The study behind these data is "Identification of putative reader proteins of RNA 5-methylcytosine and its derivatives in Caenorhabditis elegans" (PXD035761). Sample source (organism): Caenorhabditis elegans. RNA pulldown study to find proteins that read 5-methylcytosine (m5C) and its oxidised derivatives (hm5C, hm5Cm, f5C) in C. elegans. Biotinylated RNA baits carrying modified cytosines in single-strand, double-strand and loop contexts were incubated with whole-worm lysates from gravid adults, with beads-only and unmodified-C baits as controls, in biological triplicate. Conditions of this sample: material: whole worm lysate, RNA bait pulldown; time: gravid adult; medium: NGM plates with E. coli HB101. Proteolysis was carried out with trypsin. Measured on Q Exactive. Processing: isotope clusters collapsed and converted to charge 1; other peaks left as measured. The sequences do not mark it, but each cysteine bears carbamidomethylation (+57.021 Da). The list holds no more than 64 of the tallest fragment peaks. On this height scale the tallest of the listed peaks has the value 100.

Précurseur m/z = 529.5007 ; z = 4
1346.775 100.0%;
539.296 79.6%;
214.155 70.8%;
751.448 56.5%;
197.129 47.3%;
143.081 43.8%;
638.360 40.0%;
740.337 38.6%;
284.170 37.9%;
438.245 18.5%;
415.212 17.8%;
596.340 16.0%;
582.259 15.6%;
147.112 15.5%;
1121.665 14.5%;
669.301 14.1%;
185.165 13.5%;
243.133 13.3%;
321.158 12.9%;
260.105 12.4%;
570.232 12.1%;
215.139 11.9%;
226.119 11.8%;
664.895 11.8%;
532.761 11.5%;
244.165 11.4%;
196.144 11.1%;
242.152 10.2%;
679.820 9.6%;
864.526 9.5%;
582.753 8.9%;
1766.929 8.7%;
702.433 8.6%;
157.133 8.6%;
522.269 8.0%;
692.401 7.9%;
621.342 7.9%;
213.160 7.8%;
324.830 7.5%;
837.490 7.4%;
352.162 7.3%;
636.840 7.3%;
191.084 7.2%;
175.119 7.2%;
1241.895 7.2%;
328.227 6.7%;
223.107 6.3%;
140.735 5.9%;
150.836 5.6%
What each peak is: 740.337 -> b7, 284.170 -> y2, 415.212 -> y3, 147.112 -> y1, 669.301 -> b6, 570.232 -> b5, 679.820 -> y11-NH3(2+), 191.084 -> a2
Candidate sequences:
  SMVHDVAVLSNTEMWMHK | 0.90
Elemental formula: C91H143N25O27S3
Precursor error: -0.5 ppm
Intensity explained: 16%
Bonds covered: 6 of 17
Protein match: HotDog ACOT-type domain-containing protein (CELE_T07D3.9, O16725)
Location: 267-284
Taxon: Caenorhabditis elegans